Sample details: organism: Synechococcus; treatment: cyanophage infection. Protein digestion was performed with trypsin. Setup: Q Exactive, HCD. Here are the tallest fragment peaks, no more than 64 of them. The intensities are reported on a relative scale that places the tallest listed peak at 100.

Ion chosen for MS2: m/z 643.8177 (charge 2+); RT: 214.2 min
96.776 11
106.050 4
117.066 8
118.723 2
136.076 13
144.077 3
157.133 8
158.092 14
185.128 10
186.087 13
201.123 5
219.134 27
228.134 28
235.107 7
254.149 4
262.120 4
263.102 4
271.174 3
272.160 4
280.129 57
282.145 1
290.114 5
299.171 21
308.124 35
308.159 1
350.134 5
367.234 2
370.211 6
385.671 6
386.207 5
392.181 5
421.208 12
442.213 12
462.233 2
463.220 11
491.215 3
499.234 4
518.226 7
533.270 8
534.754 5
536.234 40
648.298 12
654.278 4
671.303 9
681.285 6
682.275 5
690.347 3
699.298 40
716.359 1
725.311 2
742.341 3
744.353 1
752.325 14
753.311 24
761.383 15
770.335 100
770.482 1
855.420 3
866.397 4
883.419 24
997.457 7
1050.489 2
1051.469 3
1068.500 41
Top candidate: (+57.02)-SYLDYAINALS
Est. probability: 75%
Alternatives: nothing close
Observed mass: 1285.621 Da
Fragment matches: b6 = 770.335; a2 = 280.129; b9 = 1068.500; b4 = 536.234; b5 = 699.298; b2 = 308.124; int IN = 228.134; y2 = 219.134; b7 = 883.419; int AIN = 299.171; int NA-CO = 158.092; b6-H2O = 752.325; int NA = 186.087; imm Y = 136.076; b3 = 421.208; int LDYA = 463.220; int AI = 185.128; a5 = 671.303; int AI-CO = 157.133; a1 = 117.066; b4-H2O = 518.226; b8 = 997.457; int YA = 235.107; int AINA = 370.211; b5-H2O = 681.285; int DYA = 350.134; y4-H2O = 386.207; y2-H2O = 201.123; int YLD = 392.181; b2-H2O = 290.114; y1 = 106.050; y3-H2O = 272.160; a6 = 742.341; b9-NH3 = 1051.469; a7 = 855.420; b9-H2O = 1050.489; int YAIN = 462.233